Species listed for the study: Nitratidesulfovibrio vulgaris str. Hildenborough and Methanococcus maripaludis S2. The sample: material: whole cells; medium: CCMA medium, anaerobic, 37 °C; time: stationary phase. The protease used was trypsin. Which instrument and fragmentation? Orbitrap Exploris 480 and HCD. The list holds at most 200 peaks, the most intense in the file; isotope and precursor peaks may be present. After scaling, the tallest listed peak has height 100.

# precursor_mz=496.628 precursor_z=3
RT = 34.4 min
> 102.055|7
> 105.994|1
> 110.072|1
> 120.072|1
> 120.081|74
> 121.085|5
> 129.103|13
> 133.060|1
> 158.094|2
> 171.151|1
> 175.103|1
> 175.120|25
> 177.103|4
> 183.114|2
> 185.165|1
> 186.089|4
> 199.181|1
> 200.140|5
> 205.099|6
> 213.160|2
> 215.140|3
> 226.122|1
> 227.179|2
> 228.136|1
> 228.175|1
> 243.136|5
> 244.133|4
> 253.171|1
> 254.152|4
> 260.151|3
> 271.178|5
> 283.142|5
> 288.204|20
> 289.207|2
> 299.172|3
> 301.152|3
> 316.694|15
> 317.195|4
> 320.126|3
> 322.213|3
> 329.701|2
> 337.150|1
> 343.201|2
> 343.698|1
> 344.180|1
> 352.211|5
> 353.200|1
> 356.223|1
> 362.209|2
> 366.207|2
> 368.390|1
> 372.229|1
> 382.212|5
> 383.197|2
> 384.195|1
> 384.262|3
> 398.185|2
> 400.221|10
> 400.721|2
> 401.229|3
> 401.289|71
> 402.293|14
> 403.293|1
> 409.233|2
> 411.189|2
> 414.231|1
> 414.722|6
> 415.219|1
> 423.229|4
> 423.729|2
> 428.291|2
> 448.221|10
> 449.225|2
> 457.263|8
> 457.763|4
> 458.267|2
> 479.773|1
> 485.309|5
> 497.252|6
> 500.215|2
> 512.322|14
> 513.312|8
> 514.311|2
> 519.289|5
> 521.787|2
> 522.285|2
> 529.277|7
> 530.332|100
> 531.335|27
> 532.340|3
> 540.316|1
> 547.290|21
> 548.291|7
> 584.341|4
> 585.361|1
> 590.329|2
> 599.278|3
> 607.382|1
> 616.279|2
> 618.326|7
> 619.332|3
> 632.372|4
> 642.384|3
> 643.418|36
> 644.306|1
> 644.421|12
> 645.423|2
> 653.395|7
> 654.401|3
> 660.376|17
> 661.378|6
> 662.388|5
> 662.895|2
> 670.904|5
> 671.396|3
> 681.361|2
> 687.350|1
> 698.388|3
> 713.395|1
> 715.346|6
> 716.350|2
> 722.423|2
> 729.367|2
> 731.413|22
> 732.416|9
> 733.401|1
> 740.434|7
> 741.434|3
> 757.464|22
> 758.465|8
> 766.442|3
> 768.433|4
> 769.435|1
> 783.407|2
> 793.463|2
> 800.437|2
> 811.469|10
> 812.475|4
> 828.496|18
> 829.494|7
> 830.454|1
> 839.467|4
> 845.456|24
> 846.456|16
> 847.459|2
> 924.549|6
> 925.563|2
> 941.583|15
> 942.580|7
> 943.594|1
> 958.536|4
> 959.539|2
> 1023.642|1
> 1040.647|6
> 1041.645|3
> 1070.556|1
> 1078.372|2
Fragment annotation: imm. E at 102.055 | imm. F at 120.081 | imm. F iso1 at 121.085 | y1-NH3 at 158.094 | y1 at 175.120 | a2 at 177.103 | internal VI-CO at 185.165 | internal AN at 186.089 | internal LL-CO at 199.181 | internal NL-CO at 200.140 | b2 at 205.099 | internal VI at 213.160 | internal LE-CO at 215.140 | internal LL at 227.179 | internal NL at 228.136 | internal LE at 243.136 | internal DK at 244.133 | y2-NH3 at 271.178 | y2 at 288.204 | y2 iso1 at 289.207 | internal IAN at 299.172 | internal GDK at 301.152 | b3 at 320.126 | y5²⁺ at 322.213 | internal DKV at 343.201 | internal LEL at 356.223 | b7²⁺ at 366.207 | y3-NH3 at 384.262 | internal GDKV at 400.221 | y3 at 401.289 | y3 iso1 at 402.293 | y3 iso2 at 403.293 | b8-H2O²⁺ at 414.231 | b8-NH3²⁺ at 414.722 | b8²⁺ at 423.229 | b8²⁺ iso1 at 423.729 | b4 at 448.221 | b4 iso1 at 449.225 | b9²⁺ at 479.773 | y4-H2O at 512.322 | y4-NH3 at 513.312 | y4-NH3 iso1 at 514.311 | b5-H2O at 529.277 | y4 at 530.332 | y4 iso1 at 531.335 | y4 iso2 at 532.340 | b5 at 547.290 | b5 iso1 at 548.291 | y11²⁺ at 642.384 | y5 at 643.418 | y5 iso1 at 644.421 | y5 iso2 at 645.423 | b6 at 660.376 | b6 iso1 at 661.378 | y12²⁺ at 670.904 | b7-H2O at 713.395 | b7 at 731.413 | b7 iso1 at 732.416 | y6-NH3 at 740.434 | y6-NH3 iso1 at 741.434 | y6 at 757.464 | y6 iso1 at 758.465 | y7-NH3 at 811.469 | y7-NH3 iso1 at 812.475 | y7 at 828.496 | y7 iso1 at 829.494 | b8 at 845.456 | b8 iso1 at 846.456 | b8 iso2 at 847.459 | y8-NH3 at 924.549 | y8 at 941.583 | y8 iso1 at 942.580 | b9 at 958.536 | b9 iso1 at 959.539 | y9 at 1040.647 | y9 iso1 at 1041.645 | b10-NH3 at 1070.556
Best match: FGDKVIANLELLR - very strong, 99%
Mods: none; Molecular formula: C68H114N18O19; Theoretical neutral mass: 1486.8508 Da; Intensity explained: 78%; Bond coverage: 12 of 12; Taxon: Methanococcus maripaludis; Neutral mass: 1486.862 Da